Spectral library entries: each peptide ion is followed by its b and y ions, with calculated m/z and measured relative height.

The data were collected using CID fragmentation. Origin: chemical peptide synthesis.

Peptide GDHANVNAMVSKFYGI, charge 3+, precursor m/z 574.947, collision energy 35
<pre>
1) 1371.647,0.3% = b13
2) 1096.484,1.1% = b11
3) 1015.528,3.6% = y9
4) 1009.452,2.2% = b10
5) 944.491,12.2% = y8
6) 910.384,16.6% = b9
7) 833.406,7.7% = y15^2
8) 813.451,60.7% = y7
9) 796.370,95.4% = b15^2
10) 775.893,8.3% = y14^2
11) 767.859,100.0% = b14^2
12) 714.382,90.9% = y6
13) 708.306,15.2% = b7
14) 707.363,6.9% = y13^2
15) 686.327,29.6% = b13^2
16) 671.845,8.4% = y12^2
17) 627.350,17.5% = y5
18) 594.263,9.5% = b6
19) 565.289,97.0% = y10^2
20) 548.746,55.2% = b11^2
21) 508.268,45.4% = y9^2
22) 505.230,69.8% = b10^2
23) 499.255,25.4% = y4
24) 495.195,39.4% = b5
25) 472.749,27.5% = y8^2
26) 455.695,39.8% = b9^2
27) 407.229,20.8% = y7^2
28) 390.175,31.9% = b8^2
29) 381.152,17.9% = b4
30) 354.657,4.1% = b7^2
31) 352.187,10.7% = y3
32) 314.179,5.8% = y5^2
33) 310.115,1.2% = b3
34) 297.635,4.6% = b6^2
35) 248.101,0.3% = b5^2
36) 191.079,4.5% = b4^2
37) 189.123,9.8% = y2
38) 173.056,1.3% = b2
</pre>

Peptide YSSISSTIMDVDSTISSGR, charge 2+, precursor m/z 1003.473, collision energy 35
<pre>
1) 1842.875,0.2% = y18
2) 1831.827,0.3% = b18
3) 1774.805,0.5% = b17
4) 1755.843,0.4% = y17
5) 1687.773,1.4% = b16
6) 1668.811,0.5% = y16
7) 1600.741,2.9% = b15
8) 1555.727,23.5% = y15
9) 1487.657,1.0% = b14
10) 1468.695,16.2% = y14
11) 1386.609,2.0% = b13
12) 1381.663,15.5% = y13
13) 1299.577,8.4% = b12
14) 1280.615,31.5% = y12
15) 1184.550,6.6% = b11
16) 1167.531,100.0% = y11
17) 1085.482,8.8% = b10
18) 1036.491,56.6% = y10
19) 970.455,4.3% = b9
20) 921.464,21.9% = y9
21) 878.425,3.7% = y17^2
22) 839.415,7.0% = b8
23) 834.909,1.4% = y16^2
24) 822.395,62.0% = y8
25) 778.367,2.2% = y15^2
26) 726.330,2.5% = b7
27) 707.368,27.6% = y7
28) 691.335,5.0% = y13^2
29) 625.283,1.3% = b6
30) 620.336,10.2% = y6
31) 584.269,0.3% = y11^2
32) 538.251,2.6% = b5
33) 519.289,9.8% = y5
34) 518.749,1.6% = y10^2
35) 461.235,0.5% = y9^2
36) 451.219,1.8% = b4
37) 406.204,25.6% = y4
38) 338.135,0.7% = b3
39) 319.172,3.3% = y3
</pre>

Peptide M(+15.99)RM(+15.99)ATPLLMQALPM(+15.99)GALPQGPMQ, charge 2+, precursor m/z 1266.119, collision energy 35
<pre>
1) 1971.989,2.6% = b18
2) 1908.974,11.1% = y18
3) 1874.936,75.5% = b17
4) 1811.922,11.0% = y17
5) 1761.852,16.6% = b16
6) 1698.838,5.5% = y16
7) 1690.815,5.1% = b15
8) 1633.793,7.0% = b14
9) 1585.754,8.7% = y15
10) 1486.758,5.6% = b13
11) 1454.713,10.4% = y14
12) 1389.705,96.8% = b12
13) 1326.654,19.2% = y13
14) 1276.621,8.4% = b11
15) 1255.617,3.4% = y12
16) 1205.584,14.6% = b10
17) 1193.085,59.1% = b22^2
18) 1192.601,59.1% = y22^2
19) 1142.533,100.0% = y11
20) 1127.564,30.2% = b21^2
21) 1077.525,20.9% = b9
22) 1050.527,6.1% = b19^2
23) 1045.480,8.6% = y10
24) 986.498,9.9% = b18^2
25) 946.485,10.9% = b8
26) 937.972,6.7% = b17^2
27) 898.445,7.5% = y9
28) 881.430,2.6% = b16^2
29) 845.911,4.6% = b15^2
30) 841.424,4.6% = y8
31) 833.401,9.0% = b7
32) 817.400,3.3% = b14^2
33) 770.387,14.3% = y7
34) 695.356,2.7% = b12^2
35) 657.302,81.1% = y6
36) 623.264,9.2% = b5
37) 560.250,2.8% = y5
38) 522.216,2.0% = b4
39) 432.191,3.7% = y4
40) 375.170,1.5% = y3
</pre>

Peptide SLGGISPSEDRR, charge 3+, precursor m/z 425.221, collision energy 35
<pre>
1) 943.437,0.2% = b10
2) 662.322,0.1% = y5
3) 593.812,0.5% = y11^2
4) 575.290,0.1% = y4
5) 550.273,0.2% = b11^2
6) 537.270,100.0% = y10^2
7) 515.282,0.2% = b6
8) 508.760,5.6% = y9^2
9) 480.249,1.8% = y8^2
10) 446.247,0.1% = y3
11) 428.250,0.1% = b5
12) 380.191,0.7% = y6^2
13) 331.220,19.9% = y2
14) 315.166,0.7% = b4
15) 288.148,0.1% = y4^2
16) 258.145,1.0% = b3
17) 223.627,0.1% = y3^2
18) 201.123,15.8% = b2
19) 175.119,1.2% = y1
20) 166.114,0.6% = y2^2
</pre>

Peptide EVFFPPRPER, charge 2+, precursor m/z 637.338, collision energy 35
<pre>
1) 1144.626,6.7% = y9
2) 1099.557,62.3% = b9
3) 1045.558,4.8% = y8
4) 970.515,10.4% = b8
5) 898.489,11.5% = y7
6) 873.462,21.4% = b7
7) 751.421,63.2% = y6
8) 717.361,8.9% = b6
9) 654.368,11.1% = y5
10) 620.308,56.5% = b5
11) 572.817,100.0% = y9^2
12) 557.315,5.8% = y4
13) 550.282,10.2% = b9^2
14) 523.283,42.0% = y8^2
15) 523.255,42.0% = b4
16) 485.761,4.9% = b8^2
17) 449.748,28.6% = y7^2
18) 437.235,4.7% = b7^2
19) 401.214,30.5% = y3
20) 376.214,76.9% = y6^2
21) 376.187,76.9% = b3
22) 327.688,4.3% = y5^2
23) 304.162,10.9% = y2
24) 229.118,17.1% = b2
</pre>

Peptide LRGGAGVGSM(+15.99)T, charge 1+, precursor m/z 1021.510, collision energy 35
<pre>
1) 908.425,8.2% = y10
2) 902.451,100.0% = b10
3) 755.416,30.3% = b9
4) 752.324,41.8% = y9
5) 695.303,6.1% = y8
6) 668.384,12.3% = b8
7) 638.281,6.9% = y7
8) 611.362,14.8% = b7
9) 567.244,9.8% = y6
10) 512.294,6.3% = b6
11) 510.223,2.8% = y5
12) 455.272,13.7% = b5
13) 411.154,2.0% = y4
14) 384.235,4.7% = b4
15) 354.133,1.9% = y3
16) 327.214,5.1% = b3
</pre>

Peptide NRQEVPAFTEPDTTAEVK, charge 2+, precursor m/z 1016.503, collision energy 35
<pre>
1) 1885.893,4.2% = b17
2) 1786.824,20.4% = b16
3) 1761.854,1.4% = y16
4) 1657.782,6.1% = b15
5) 1633.796,0.7% = y15
6) 1586.745,3.0% = b14
7) 1504.753,10.2% = y14
8) 1485.697,3.9% = b13
9) 1405.685,58.8% = y13
10) 1384.649,46.4% = b12
11) 1308.632,2.5% = y12
12) 1269.622,1.4% = b11
13) 1237.595,9.8% = y11
14) 1172.569,100.0% = b10
15) 1090.526,16.3% = y10
16) 1043.527,15.7% = b9
17) 989.479,13.4% = y9
18) 959.481,6.4% = y17^2
19) 943.450,25.8% = b17^2
20) 942.479,31.3% = b8
21) 893.916,13.7% = b16^2
22) 881.431,1.0% = y16^2
23) 860.436,68.0% = y8
24) 829.394,7.2% = b15^2
25) 817.401,0.7% = y15^2
26) 795.411,15.3% = b7
27) 793.876,1.3% = b14^2
28) 763.383,3.6% = y7
29) 743.352,1.8% = b13^2
30) 724.374,2.8% = b6
31) 703.346,2.0% = y13^2
32) 648.356,35.3% = y6
33) 635.315,0.3% = b11^2
34) 627.321,66.0% = b5
35) 619.301,0.2% = y11^2
36) 547.309,5.7% = y5
37) 528.253,42.5% = b4
38) 522.267,0.5% = b9^2
39) 495.243,0.9% = y9^2
40) 446.261,4.4% = y4
41) 399.210,4.4% = b3
42) 375.224,3.3% = y3
</pre>

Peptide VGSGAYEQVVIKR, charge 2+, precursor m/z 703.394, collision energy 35
<pre>
1) 1306.711,2.4% = y12
2) 1249.690,6.4% = y11
3) 1231.668,6.5% = b12
4) 1162.658,10.7% = y10
5) 1105.636,10.7% = y9
6) 1103.573,15.6% = b11
7) 1034.599,100.0% = y8
8) 990.489,24.0% = b10
9) 891.421,23.4% = b9
10) 871.536,88.6% = y7
11) 792.352,7.4% = b8
12) 742.493,67.0% = y6
13) 664.294,11.9% = b7
14) 653.859,96.0% = y12^2
15) 625.349,92.8% = y11^2
16) 616.338,17.7% = b12^2
17) 614.435,38.9% = y5
18) 581.833,47.1% = y10^2
19) 553.322,17.3% = y9^2
20) 535.251,6.9% = b6
21) 517.803,19.9% = y8^2
22) 515.366,49.2% = y4
23) 436.272,6.7% = y7^2
24) 416.298,43.9% = y3
25) 372.188,6.5% = b5
26) 303.214,15.9% = y2
27) 301.151,1.5% = b4
28) 244.129,2.0% = b3
</pre>

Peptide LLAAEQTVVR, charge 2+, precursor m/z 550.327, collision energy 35
<pre>
1) 986.563,1.9% = y9
2) 925.535,7.6% = b9
3) 873.479,100.0% = y8
4) 826.467,6.5% = b8
5) 802.442,29.8% = y7
6) 731.405,27.5% = y6
7) 727.398,4.1% = b7
8) 626.351,6.7% = b6
9) 602.362,19.9% = y5
10) 498.292,9.5% = b5
11) 493.785,6.8% = y9^2
12) 474.303,13.8% = y4
13) 437.243,16.9% = y8^2
14) 401.725,0.3% = y7^2
15) 373.256,7.1% = y3
16) 369.250,8.7% = b4
17) 366.206,1.7% = y6^2
18) 301.685,0.1% = y5^2
19) 298.213,13.1% = b3
20) 274.187,12.4% = y2
21) 227.175,28.2% = b2
22) 175.119,4.7% = y1
</pre>

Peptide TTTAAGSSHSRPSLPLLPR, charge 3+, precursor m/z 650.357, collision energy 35
<pre>
1) 1354.671,0.1% = b14
2) 1272.754,0.3% = y11
3) 1154.555,1.1% = b12
4) 1135.695,0.3% = y10
5) 1057.502,2.0% = b11
6) 1048.663,0.6% = y9
7) 924.508,2.6% = y18^2
8) 901.401,3.1% = b10
9) 892.561,40.6% = y8
10) 873.984,46.8% = y17^2
11) 839.450,2.8% = b17^2
12) 814.369,5.1% = b9
13) 787.942,88.7% = y15^2
14) 782.908,1.3% = b16^2
15) 752.423,100.0% = y14^2
16) 726.365,1.5% = b15^2
17) 723.912,14.0% = y13^2
18) 708.477,1.3% = y6
19) 680.396,7.9% = y12^2
20) 677.839,4.8% = b14^2
21) 636.880,10.0% = y11^2
22) 621.297,3.4% = b13^2
23) 595.393,29.0% = y5
24) 590.278,4.3% = b7
25) 568.351,9.0% = y10^2
26) 529.255,11.7% = b11^2
27) 524.835,4.8% = y9^2
28) 503.246,2.7% = b6
29) 498.340,2.3% = y4
30) 446.225,3.4% = b5
31) 407.688,1.6% = b9^2
32) 398.258,0.9% = y7^2
33) 385.256,0.9% = y3
34) 375.187,4.0% = b4
35) 354.742,0.9% = y6^2
36) 304.150,1.3% = b3
37) 298.200,1.2% = y5^2
38) 272.172,1.5% = y2
39) 203.103,4.1% = b2
40) 193.132,0.4% = y3^2
41) 175.119,0.1% = y1
</pre>